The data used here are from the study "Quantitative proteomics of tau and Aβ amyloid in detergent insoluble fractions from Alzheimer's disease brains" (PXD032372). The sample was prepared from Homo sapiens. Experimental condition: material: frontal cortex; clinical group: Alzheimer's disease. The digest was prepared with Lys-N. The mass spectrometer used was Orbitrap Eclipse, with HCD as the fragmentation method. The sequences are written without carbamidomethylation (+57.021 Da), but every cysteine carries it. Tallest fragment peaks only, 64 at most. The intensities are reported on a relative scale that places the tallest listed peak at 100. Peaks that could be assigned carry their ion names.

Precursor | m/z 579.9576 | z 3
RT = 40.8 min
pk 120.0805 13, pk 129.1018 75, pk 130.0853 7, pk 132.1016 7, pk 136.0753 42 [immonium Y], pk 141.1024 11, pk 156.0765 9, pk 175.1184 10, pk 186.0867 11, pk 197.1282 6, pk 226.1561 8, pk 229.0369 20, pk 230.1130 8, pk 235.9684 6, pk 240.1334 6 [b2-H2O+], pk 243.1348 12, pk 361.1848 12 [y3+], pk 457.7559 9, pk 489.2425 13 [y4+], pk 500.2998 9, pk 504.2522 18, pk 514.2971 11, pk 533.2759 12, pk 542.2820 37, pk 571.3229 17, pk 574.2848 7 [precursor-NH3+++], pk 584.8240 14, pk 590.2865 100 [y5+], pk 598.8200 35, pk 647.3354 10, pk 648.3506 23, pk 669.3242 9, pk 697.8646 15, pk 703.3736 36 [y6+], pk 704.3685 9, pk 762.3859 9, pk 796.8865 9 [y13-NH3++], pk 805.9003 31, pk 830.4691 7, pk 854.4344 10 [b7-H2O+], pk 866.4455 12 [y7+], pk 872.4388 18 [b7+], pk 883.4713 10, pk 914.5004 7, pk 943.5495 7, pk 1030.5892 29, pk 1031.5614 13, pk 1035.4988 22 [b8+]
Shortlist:
- KEKEIDEYITQARD [highly likely, 90%]
PTMs: none
Theoretical neutral mass: 1736.8581 Da
Bond coverage: 5 of 13
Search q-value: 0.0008
Source protein: Receptor expression-enhancing protein 2 (REEP2, Q9BRK0)
Location: 99-112
Taxon: Homo sapiens
Order not fixed by the main ion series: K1-E7, A12-D14